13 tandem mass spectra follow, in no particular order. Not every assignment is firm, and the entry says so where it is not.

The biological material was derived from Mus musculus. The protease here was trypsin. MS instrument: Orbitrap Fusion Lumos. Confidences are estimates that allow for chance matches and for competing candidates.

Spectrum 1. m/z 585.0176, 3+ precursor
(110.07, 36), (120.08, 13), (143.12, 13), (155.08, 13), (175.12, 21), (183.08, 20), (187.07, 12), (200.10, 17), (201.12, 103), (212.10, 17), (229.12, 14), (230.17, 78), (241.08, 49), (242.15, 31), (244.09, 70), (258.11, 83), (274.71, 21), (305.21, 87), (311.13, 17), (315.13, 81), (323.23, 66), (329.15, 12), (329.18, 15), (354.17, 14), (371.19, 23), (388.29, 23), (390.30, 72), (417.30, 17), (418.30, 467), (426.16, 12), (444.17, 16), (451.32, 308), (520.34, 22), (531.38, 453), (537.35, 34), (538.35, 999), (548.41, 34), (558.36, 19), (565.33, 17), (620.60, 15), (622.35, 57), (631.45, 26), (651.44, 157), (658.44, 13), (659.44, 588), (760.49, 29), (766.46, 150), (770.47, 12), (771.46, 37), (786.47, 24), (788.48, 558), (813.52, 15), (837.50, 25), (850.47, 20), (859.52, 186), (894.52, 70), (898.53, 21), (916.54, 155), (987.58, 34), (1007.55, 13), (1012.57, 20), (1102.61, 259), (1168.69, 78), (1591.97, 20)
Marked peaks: 451.32 [y1], 538.35 [y2], 651.44 [y3], 766.46 [y4], 837.50 [y5], 894.52 [y6], 418.30 [b1], 531.38 [b2], 659.44 [b3], 788.48 [b4], 859.52 [b5], 916.54 [b6], 987.58 [b7], 1102.61 [b8], 520.34 [y2-H2O], 770.47 [b4-H2O], 771.46 [b4-NH3], 898.53 [b6-H2O], 390.30 [a1], 631.45 [a3], 760.49 [a4], 187.07 [AD internal], 200.10 [AGA internal], 201.12 [IS internal], 229.12 [DI internal], 242.15 [LQ internal], 244.09 [GAD internal], 258.11 [QE internal], 311.13 [QEA-H2O internal], 315.13 [AGAD internal], 329.15 [QEA internal], 371.19 [LQE internal], 305.21 [intact tag]
Best candidate: [+304.2071]-ILQEAGADISK[+304.2071] - very high, 99%
Theoretical neutral mass: 1752.0278 Da; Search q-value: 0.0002

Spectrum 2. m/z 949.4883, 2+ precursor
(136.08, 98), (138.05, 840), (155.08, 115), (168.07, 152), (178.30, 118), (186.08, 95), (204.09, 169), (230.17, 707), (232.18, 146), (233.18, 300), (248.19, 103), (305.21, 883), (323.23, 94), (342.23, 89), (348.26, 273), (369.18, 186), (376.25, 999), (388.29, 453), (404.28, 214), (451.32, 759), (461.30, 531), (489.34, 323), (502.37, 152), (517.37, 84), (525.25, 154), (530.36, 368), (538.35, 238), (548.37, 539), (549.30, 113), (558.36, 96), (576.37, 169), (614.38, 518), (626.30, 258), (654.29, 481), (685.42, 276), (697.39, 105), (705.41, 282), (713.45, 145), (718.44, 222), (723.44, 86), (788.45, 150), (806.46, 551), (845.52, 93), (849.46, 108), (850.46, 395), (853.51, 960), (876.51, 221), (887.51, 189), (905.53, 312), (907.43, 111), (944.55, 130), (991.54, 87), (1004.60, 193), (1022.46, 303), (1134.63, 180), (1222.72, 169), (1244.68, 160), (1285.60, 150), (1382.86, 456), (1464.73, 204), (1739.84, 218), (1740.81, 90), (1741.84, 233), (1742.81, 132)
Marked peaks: 451.32 [y1], 614.38 [y2], 713.45 [y3], 876.51 [y4], 991.54 [y5], 1244.68 [y8], 376.25 [b1], 525.25 [b2], 654.29 [b3], 907.43 [b6], 1022.46 [b7], 348.26 [a1], 626.30 [a3], 369.18 [PGVD internal], 136.08 [Y immonium], 305.21 [intact tag]
Best candidate: [+304.2071]-AC[+45.9877]EPGVDYVYK[+304.2071] - high, 90%

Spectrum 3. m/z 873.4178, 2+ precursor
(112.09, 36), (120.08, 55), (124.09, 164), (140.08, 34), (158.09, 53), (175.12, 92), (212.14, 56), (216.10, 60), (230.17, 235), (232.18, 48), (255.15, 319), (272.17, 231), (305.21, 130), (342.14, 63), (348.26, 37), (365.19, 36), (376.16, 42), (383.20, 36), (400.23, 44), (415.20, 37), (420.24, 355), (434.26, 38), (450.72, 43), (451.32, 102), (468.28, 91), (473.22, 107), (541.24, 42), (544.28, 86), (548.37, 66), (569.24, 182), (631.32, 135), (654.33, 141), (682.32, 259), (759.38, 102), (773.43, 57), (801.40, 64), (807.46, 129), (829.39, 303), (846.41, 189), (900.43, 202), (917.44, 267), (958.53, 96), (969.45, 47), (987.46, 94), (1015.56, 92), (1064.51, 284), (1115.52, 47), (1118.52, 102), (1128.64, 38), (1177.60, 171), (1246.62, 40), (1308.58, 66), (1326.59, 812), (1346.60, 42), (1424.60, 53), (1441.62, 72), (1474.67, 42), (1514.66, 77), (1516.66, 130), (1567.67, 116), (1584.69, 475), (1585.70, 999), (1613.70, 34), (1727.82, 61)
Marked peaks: 175.12 [y1], 272.17 [y2], 400.23 [y3], 544.28 [y5], 631.32 [y6], 759.38 [y7], 846.41 [y8], 917.44 [y9], 1064.51 [y10], 1177.60 [y11], 1326.59 [y12], 420.24 [b1], 569.24 [b2], 682.32 [b3], 829.39 [b4], 900.43 [b5], 987.46 [b6], 1115.52 [b7], 1346.60 [b10], 1474.67 [b11], 158.09 [y1-NH3], 255.15 [y2-NH3], 383.20 [y3-NH3], 1308.58 [y12-H2O], 969.45 [b6-H2O], 541.24 [a2], 654.33 [a3], 801.40 [a4], 216.10 [SQ internal], 112.09 [R-NH3 immonium], 120.08 [F immonium], 305.21 [intact tag]
Best candidate: [+304.2071]-DC[+45.9877]LFASQSGSQPR - high, 90%

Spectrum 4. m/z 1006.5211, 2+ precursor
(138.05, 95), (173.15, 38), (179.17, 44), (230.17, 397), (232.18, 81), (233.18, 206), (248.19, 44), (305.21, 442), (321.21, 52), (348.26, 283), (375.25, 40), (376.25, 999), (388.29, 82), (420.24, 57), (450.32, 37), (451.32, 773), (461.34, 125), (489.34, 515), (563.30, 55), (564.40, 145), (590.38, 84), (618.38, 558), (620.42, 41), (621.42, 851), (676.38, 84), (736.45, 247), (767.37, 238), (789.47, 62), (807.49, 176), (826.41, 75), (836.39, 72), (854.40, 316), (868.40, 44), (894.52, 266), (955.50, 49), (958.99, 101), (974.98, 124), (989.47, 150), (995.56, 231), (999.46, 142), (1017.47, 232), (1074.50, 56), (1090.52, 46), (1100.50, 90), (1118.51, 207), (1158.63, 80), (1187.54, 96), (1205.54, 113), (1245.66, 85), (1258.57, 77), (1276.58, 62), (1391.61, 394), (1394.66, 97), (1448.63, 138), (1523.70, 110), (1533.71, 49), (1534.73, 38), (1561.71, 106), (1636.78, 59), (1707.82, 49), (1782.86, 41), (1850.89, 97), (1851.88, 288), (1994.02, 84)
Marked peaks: 451.32 [y1], 564.40 [y2], 621.42 [y3], 736.45 [y4], 807.49 [y5], 894.52 [y6], 995.56 [y7], 1158.63 [y8], 1245.66 [y9], 1394.66 [y10], 1523.70 [y11], 1636.78 [y12], 376.25 [b1], 489.34 [b2], 618.38 [b3], 767.37 [b4], 854.40 [b5], 1017.47 [b6], 1118.51 [b7], 1205.54 [b8], 1276.58 [b9], 1391.61 [b10], 1448.63 [b11], 1561.71 [b12], 789.47 [y5-H2O], 836.39 [b5-H2O], 999.46 [b6-H2O], 1100.50 [b7-H2O], 1187.54 [b8-H2O], 1258.57 [b9-H2O], 348.26 [a1], 461.34 [a2], 590.38 [a3], 826.41 [a5], 989.47 [a6], 1090.52 [a7], 1533.71 [a12], 305.21 [intact tag]
Best candidate: [+304.2071]-AIEC[+45.9877]SYTSADGLK[+304.2071] - high, 90%

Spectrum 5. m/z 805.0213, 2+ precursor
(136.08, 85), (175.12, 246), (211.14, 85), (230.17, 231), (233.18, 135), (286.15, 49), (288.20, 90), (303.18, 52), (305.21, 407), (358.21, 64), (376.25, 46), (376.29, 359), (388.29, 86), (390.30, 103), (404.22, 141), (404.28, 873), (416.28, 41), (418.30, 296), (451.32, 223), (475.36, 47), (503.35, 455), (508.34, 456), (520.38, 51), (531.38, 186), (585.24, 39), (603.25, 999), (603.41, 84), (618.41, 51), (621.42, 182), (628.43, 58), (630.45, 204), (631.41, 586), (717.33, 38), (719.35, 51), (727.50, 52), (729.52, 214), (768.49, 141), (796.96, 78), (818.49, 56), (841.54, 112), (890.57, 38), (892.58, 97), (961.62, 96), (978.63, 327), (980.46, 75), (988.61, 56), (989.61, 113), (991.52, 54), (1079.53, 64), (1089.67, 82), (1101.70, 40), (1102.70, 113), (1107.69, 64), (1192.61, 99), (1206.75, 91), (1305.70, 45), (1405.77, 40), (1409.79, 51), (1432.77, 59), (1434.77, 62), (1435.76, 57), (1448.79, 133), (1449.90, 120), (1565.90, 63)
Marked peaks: 451.32 [y1], 508.34 [y2], 621.42 [y3], 768.49 [y4], 978.63 [y6], 404.28 [b1], 503.35 [b2], 631.41 [b3], 841.54 [b5], 988.61 [b6], 1101.70 [b7], 1089.67 [y7-NH3], 376.29 [a1], 475.36 [a2], 603.41 [a3], 211.14 [PL internal], 358.21 [PLF internal], 305.21 [intact tag]
Best candidate: [+304.2071]-VVQPLFLGK[+304.2071] - very high, 99%
Theoretical neutral mass: 1608.0260 Da; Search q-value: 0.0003

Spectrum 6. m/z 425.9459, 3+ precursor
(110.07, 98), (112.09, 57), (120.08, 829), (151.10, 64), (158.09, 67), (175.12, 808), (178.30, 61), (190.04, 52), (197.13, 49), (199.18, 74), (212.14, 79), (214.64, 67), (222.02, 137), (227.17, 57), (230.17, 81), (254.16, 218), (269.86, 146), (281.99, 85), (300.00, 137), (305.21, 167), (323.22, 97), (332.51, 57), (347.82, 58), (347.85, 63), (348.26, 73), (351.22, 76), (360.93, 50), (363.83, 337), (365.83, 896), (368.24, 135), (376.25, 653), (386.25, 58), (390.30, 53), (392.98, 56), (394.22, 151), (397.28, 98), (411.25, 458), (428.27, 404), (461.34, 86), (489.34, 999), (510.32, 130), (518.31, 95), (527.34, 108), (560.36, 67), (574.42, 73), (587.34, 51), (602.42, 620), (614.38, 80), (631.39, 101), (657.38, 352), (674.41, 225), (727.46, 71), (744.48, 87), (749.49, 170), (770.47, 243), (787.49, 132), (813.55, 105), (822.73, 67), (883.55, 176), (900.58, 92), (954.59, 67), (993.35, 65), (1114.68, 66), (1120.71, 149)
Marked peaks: 175.12 [y1], 428.27 [y3], 214.64 [y3²⁺], 527.34 [y4], 674.41 [y5], 787.49 [y6], 900.58 [y7], 376.25 [b1], 489.34 [b2], 602.42 [b3], 749.49 [b4], 158.09 [y1-NH3], 411.25 [y3-NH3], 510.32 [y4-NH3], 657.38 [y5-NH3], 770.47 [y6-NH3], 883.55 [y7-NH3], 348.26 [a1], 461.34 [a2], 574.42 [a3], 197.13 [VP internal], 199.18 [LL-CO internal], 227.17 [LL internal], 254.16 [PR internal], 112.09 [R-NH3 immonium], 120.08 [F immonium], 305.21 [intact tag]
Best candidate: [+304.2071]-ALLFVPRR - very high, 99%
Theoretical neutral mass: 1274.8148 Da; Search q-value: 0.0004

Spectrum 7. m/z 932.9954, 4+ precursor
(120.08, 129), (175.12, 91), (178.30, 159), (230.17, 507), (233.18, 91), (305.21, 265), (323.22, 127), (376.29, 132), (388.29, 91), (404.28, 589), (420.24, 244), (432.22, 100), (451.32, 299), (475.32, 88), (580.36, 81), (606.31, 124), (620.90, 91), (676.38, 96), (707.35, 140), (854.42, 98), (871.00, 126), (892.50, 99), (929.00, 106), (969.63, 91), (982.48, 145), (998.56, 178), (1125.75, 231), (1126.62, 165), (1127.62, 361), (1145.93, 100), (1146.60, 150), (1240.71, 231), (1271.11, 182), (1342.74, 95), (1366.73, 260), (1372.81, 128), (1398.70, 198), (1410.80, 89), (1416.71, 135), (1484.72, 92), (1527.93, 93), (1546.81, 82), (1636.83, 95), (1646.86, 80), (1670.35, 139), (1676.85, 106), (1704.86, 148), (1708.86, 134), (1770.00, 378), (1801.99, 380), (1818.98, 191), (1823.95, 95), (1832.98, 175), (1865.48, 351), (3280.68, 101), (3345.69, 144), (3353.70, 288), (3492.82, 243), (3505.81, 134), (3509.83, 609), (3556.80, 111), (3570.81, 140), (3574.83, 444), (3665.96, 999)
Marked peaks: 451.32 [y1], 580.36 [y2], 1125.75 [y4], 620.90 [y5²⁺], 1527.93 [y8], 420.24 [b1], 606.31 [b3], 707.35 [b4], 854.42 [b5], 982.48 [b6], 1484.72 [b10], 1646.86 [y23-NH3²⁺], 120.08 [F immonium], 305.21 [intact tag]
Best candidate: [+304.2071]-DGETFQLM[+15.9949]ELYGREPDLSSDIK[+304.2071]EK[+304.2071] - high, 90%
Theoretical neutral mass: 3727.9436 Da; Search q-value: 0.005

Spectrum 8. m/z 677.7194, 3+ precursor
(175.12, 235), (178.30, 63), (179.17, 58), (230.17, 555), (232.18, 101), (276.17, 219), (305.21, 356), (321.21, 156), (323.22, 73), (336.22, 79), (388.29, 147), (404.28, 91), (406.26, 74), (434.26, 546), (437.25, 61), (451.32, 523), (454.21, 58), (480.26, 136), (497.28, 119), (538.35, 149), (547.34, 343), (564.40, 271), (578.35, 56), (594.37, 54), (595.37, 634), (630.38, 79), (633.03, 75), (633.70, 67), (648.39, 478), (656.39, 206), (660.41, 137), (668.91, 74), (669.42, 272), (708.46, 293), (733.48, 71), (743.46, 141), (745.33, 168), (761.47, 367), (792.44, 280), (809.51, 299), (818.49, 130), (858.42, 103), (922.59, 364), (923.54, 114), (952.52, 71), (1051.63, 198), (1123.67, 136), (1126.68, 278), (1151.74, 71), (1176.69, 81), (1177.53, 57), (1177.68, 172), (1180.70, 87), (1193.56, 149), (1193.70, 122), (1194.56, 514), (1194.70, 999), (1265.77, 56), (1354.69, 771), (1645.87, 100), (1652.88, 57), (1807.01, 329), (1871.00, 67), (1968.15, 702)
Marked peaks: 175.12 [y1], 276.17 [y2], 1151.74 [b5], 1265.77 [b6], 656.39 [p-CH4SO³⁺], 305.21 [intact tag]
Best candidate: [+304.2071]-K[+304.2071]TALENM[+15.9949]LTETR - moderate, 65%; else none of these - very low, 35%

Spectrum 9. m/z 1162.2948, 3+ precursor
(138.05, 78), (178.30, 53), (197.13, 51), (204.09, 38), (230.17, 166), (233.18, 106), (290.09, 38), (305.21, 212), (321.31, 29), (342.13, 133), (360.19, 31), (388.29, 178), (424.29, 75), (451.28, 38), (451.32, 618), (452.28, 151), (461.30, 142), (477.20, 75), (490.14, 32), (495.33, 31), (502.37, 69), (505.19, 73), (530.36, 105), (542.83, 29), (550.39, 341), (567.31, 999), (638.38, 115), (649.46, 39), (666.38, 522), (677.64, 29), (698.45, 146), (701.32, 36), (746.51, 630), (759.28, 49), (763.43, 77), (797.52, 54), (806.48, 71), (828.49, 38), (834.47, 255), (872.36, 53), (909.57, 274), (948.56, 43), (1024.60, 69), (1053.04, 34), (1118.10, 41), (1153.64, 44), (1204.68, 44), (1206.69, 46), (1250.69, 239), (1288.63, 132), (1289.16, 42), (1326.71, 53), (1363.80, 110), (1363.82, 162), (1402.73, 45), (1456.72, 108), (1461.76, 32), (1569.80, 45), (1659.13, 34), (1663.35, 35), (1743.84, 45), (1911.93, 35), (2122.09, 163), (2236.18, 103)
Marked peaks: 451.32 [y1], 550.39 [y2], 649.46 [y3], 746.51 [y4], 909.57 [y5], 1024.60 [y6], 1153.64 [y7], 1250.69 [y8], 452.28 [b1], 567.31 [b2], 666.38 [b3], 763.43 [b4], 834.47 [b5], 1363.82 [b7], 2122.09 [b14], 1461.76 [y10-NH3], 1053.04 [b14-NH3²⁺], 424.29 [a1], 638.38 [a3], 806.48 [a5], 197.13 [VP internal], 342.13 [PED internal], 360.19 [YPV internal], 502.37 [PK[+304.2071]-CO internal], 505.19 [PEDY internal], 530.36 [PK[+304.2071] internal], 698.45 [PAPK[+304.2071] internal], 701.32 [PEDYPV internal], 828.49 [PK[+304.2071]PSN internal], 305.21 [intact tag]
Best candidate: [+304.2071]-FDVPAPK[+304.2071]PSNSEEDLPEDYPVVK[+304.2071] - very high, 99%
Theoretical neutral mass: 3483.8595 Da; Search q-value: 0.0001

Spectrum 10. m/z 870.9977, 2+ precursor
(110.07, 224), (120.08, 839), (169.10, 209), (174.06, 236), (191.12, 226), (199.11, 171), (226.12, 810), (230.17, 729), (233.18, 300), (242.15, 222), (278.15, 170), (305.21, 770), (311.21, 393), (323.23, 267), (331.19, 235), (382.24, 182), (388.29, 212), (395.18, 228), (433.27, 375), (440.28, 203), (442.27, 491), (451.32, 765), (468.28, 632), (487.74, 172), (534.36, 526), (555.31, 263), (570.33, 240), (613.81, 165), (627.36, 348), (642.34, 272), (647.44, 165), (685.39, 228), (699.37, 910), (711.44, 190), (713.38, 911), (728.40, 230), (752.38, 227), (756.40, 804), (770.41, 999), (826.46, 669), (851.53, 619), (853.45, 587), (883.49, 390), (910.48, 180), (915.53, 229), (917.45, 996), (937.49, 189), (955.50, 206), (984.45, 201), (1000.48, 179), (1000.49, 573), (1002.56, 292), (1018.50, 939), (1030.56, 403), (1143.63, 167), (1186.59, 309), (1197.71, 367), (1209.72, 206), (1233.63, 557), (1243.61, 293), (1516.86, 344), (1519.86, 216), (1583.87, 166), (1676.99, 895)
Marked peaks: 451.32 [y1], 711.44 [y3], 915.53 [y5], 468.28 [b1], 555.31 [b2], 642.34 [b3], 713.38 [b4], 826.46 [b5], 883.49 [b6], 1030.56 [b7], 1143.63 [b8], 534.36 [y2-CH4SO], 647.44 [y3-CH4SO], 851.53 [y5-CH4SO], 1209.72 [y9-CH4SO], 440.28 [a1], 685.39 [a4], 1002.56 [a7], 242.15 [AIG internal], 120.08 [F immonium], 305.21 [intact tag]
Best candidate: [+304.2071]-YSSAIGFLM[+15.9949]K[+304.2071] - very high, 99%
Theoretical neutral mass: 1739.9777 Da; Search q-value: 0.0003

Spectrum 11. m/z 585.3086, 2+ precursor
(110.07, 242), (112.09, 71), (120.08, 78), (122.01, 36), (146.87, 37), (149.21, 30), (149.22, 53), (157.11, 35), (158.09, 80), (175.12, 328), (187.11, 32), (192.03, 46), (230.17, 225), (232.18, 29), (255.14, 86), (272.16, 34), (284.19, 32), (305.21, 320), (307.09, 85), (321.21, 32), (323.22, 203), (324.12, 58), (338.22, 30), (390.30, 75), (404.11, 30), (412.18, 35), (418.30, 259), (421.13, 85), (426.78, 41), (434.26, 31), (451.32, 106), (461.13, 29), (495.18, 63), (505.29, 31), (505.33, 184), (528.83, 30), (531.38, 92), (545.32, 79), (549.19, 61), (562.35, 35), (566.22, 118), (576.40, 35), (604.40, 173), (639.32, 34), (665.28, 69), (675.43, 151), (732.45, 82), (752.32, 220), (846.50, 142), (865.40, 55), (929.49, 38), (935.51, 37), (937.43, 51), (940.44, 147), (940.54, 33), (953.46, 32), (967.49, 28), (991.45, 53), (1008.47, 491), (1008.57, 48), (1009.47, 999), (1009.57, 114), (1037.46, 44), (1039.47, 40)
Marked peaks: 175.12 [y1], 324.12 [y2], 495.18 [y4], 566.22 [y5], 665.28 [y6], 752.32 [y7], 418.30 [b1], 505.33 [b2], 604.40 [b3], 675.43 [b4], 732.45 [b5], 846.50 [b6], 157.11 [y1-H2O], 158.09 [y1-NH3], 307.09 [y2-NH3], 421.13 [y3-NH3], 549.19 [y5-NH3], 390.30 [a1], 576.40 [a3], 112.09 [R-NH3 immonium], 305.21 [intact tag]
Best candidate: [+304.2071]-LSVAGNC[+45.9877]R - high, 90%

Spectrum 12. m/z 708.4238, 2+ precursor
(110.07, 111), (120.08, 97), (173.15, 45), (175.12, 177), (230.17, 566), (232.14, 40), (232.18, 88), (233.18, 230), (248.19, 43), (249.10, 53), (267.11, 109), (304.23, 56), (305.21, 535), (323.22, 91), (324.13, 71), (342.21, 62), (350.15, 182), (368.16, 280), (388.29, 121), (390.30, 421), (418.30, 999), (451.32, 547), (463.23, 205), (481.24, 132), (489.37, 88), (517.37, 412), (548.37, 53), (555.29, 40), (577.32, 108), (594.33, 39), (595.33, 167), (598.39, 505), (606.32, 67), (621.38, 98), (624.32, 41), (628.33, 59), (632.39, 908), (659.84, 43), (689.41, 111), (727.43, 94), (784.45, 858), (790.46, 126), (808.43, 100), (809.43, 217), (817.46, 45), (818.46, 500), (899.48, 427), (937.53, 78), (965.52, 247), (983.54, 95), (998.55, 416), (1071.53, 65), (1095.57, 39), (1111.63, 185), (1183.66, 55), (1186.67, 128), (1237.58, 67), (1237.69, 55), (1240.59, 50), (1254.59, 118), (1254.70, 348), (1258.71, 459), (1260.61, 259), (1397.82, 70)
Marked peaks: 451.32 [y1], 598.39 [y2], 727.43 [y3], 784.45 [y4], 899.48 [y5], 998.55 [y6], 418.30 [b1], 517.37 [b2], 632.39 [b3], 689.41 [b4], 818.46 [b5], 965.52 [b6], 390.30 [a1], 489.37 [a2], 790.46 [a5], 937.53 [a6], 120.08 [F immonium], 305.21 [intact tag]
Best candidate: [+304.2071]-LVDGEFK[+304.2071] - very high, 99%
Theoretical neutral mass: 1414.8317 Da; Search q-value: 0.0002

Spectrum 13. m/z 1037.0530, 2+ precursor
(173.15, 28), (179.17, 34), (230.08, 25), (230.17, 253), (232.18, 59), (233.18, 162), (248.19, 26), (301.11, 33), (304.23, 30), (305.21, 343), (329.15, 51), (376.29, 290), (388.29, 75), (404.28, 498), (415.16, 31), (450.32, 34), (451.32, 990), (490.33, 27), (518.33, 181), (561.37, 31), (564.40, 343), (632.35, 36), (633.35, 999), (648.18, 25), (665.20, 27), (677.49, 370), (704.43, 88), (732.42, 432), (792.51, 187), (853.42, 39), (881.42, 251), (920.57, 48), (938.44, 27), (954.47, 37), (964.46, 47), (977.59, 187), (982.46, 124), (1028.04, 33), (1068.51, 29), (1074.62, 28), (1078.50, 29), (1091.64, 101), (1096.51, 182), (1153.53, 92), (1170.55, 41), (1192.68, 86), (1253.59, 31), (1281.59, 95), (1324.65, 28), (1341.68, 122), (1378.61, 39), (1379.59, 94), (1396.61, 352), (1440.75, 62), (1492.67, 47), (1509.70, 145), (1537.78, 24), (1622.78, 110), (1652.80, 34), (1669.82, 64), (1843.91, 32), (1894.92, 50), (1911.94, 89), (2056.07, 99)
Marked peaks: 451.32 [y1], 564.40 [y2], 677.49 [y3], 792.51 [y4], 920.57 [y5], 977.59 [y6], 1091.64 [y7], 1192.68 [y8], 1341.68 [y9], 1440.75 [y10], 1669.82 [y12], 404.28 [b1], 518.33 [b2], 633.35 [b3], 732.42 [b4], 881.42 [b5], 982.46 [b6], 1096.51 [b7], 1153.53 [b8], 1281.59 [b9], 1396.61 [b10], 1509.70 [b11], 1622.78 [b12], 1074.62 [y7-NH3], 1324.65 [y9-NH3], 1652.80 [y12-NH3], 964.46 [b6-H2O], 1078.50 [b7-H2O], 1378.61 [b10-H2O], 1379.59 [b10-NH3], 1492.67 [b11-NH3], 376.29 [a1], 490.33 [a2], 704.43 [a4], 853.42 [a5], 954.47 [a6], 1068.51 [a7], 1253.59 [a9], 1028.04 [p-H2O²⁺], 230.08 [ND internal], 301.11 [GQD internal], 329.15 [NDV internal], 415.16 [NGQD internal], 305.21 [intact tag]
Best candidate: [+304.2071]-VNDVC[+45.9877]TNGQDLIK[+304.2071] - high, 90%